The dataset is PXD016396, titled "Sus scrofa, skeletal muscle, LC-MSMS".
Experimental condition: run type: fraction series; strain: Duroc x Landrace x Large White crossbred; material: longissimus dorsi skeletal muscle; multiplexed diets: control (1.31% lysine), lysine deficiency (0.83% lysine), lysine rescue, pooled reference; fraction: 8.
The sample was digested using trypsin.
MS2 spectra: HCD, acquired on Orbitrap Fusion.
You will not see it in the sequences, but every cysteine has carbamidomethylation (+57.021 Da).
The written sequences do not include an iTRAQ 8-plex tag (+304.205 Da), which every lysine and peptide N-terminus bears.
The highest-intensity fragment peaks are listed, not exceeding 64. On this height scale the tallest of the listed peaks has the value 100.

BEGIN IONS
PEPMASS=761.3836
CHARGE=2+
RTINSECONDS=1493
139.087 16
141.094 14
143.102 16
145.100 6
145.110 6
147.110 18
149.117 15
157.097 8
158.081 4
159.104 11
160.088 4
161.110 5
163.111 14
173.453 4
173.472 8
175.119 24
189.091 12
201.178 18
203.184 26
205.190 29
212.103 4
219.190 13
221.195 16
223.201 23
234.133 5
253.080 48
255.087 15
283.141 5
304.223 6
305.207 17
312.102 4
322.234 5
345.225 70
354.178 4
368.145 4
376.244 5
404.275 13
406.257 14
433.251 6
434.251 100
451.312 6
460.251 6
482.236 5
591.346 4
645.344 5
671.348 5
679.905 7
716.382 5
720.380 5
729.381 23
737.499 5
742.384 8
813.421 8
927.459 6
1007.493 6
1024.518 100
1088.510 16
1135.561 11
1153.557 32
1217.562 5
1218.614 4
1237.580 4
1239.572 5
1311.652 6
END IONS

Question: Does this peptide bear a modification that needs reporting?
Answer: Yes, the peptide carries oxidation on M7.

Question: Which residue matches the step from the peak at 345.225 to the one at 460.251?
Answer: Spacing 115.026 -> aspartate (D), residue mass 115.027.

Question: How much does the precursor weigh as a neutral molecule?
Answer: The m/z less the proton mass (1.00728), all multiplied by 2, is 1520.753 Da.

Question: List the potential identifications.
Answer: EPNAAQM[Oxidation]DGLR
Reliability: 99%
Next best: none close

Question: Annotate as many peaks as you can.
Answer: 175.119 y(1); 345.225 y(3); 460.251 y(4); 1088.510 y(10); 434.251 b(1); 645.344 b(3); 716.382 b(4); 671.348 y(6)-CH4SO; 742.384 y(7)-CH4SO; 813.421 y(8)-CH4SO; 927.459 y(9)-CH4SO; 1024.518 y(10)-CH4SO; 1217.562 b(9)-NH3; 406.257 a(1); 729.381 p-CH4SO^2; 283.141 internal-PNA; 354.178 internal-PNAA; 482.236 internal-PNAAQ

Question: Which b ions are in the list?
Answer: b1, b3 and b4.